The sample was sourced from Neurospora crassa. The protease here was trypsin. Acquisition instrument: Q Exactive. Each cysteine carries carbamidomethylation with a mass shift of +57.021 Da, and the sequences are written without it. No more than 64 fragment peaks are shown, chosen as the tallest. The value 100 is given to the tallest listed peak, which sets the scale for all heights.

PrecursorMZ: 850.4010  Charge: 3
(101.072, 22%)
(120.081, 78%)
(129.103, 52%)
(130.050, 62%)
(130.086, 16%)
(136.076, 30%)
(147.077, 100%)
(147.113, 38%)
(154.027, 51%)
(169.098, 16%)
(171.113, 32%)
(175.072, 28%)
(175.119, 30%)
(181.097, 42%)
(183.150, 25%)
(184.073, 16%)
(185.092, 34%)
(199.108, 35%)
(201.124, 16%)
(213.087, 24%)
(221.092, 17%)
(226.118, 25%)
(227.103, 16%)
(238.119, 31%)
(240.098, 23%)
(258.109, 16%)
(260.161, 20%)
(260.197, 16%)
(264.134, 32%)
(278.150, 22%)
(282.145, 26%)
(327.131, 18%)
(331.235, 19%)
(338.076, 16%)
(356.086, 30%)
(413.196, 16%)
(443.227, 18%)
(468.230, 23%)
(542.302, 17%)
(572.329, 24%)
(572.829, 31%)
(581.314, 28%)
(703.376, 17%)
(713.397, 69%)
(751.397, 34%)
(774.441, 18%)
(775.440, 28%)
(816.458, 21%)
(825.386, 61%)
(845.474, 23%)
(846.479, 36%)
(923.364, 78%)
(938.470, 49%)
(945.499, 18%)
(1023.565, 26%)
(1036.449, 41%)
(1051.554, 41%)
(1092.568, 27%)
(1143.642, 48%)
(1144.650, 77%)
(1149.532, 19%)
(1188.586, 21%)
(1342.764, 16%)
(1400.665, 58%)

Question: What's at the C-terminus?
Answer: Glutamine (Q)

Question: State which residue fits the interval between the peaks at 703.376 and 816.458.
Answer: The spacing comes out at 113.082. That corresponds to leucine or isoleucine (L/I), residue mass 113.084.

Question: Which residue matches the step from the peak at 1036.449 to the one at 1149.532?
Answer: Measured gap 113.083 versus residue mass 113.084: a match to leucine or isoleucine (L/I).

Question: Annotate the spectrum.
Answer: imm(Q) = 101.072, y1-NH3 = 130.050, y1 = 147.077, y2 = 260.161, internal-PDN = 327.131, b7-H3PO4(2+) = 413.196, b4-H3PO4 = 468.230, b5-H3PO4 = 581.314, y6 = 703.376, y7 = 816.458, b7-H3PO4 = 825.386, b7 = 923.364, b8-H3PO4 = 938.470, y8 = 945.499, b8 = 1036.449, b9-H3PO4 = 1051.554, b9 = 1149.532, y10 = 1188.586, y12 = 1400.665

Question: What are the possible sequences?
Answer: RQNS[Phospho]IEDLIPDNEELREGTIQ
Probability correct: 0.99

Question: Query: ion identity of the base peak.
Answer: Assignment for m/z 147.077: y1, i.e. the last residue (Q), charge 1+.